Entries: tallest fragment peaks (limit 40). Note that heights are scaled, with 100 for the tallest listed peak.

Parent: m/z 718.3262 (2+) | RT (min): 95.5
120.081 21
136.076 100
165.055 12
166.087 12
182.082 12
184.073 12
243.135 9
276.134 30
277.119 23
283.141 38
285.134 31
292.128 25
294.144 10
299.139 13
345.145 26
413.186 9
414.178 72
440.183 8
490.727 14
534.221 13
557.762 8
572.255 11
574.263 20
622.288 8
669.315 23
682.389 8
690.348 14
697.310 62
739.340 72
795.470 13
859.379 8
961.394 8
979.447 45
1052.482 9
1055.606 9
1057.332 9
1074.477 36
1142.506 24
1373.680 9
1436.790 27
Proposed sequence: FHEPWPGQYQF, firm, 99%
Chemical formula: C71H86N16O17; Theoretical neutral mass: 1434.6357 Da; Mass error: +1.5 ppm; Cleavages seen: 6 of 10; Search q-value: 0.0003; Source protein: Beta-galactosidase (GLB1, P16278); Protein's organism: Homo sapiens; Observed mass: 1434.638 Da; Order not fixed by the main ion series: F1-H2, P4-W5, P6-Q8
Peak annotations:
* 136.076 = immonium Y
* 739.340 = y6
* 414.178 = b3
* 697.310 = b5
* 979.447 = b8
* 283.141 = internal PGQ
* 285.134 = b2
* 276.134 = y2-H2O
* 292.128 = internal QY
* 1142.506 = b9
* 669.315 = a5
* 277.119 = y2-NH3
* 120.081 = immonium F
* 574.263 = internal PGQYQ
* 166.087 = y1
* 294.144 = y2
* 440.183 = y3-NH3

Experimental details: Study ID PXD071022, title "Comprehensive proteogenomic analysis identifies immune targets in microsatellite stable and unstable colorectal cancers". Material from Homo sapiens was analysed. The peptides went into the measurement without being digested by a protease. The experiment used Orbitrap Ascend as its mass spectrometer.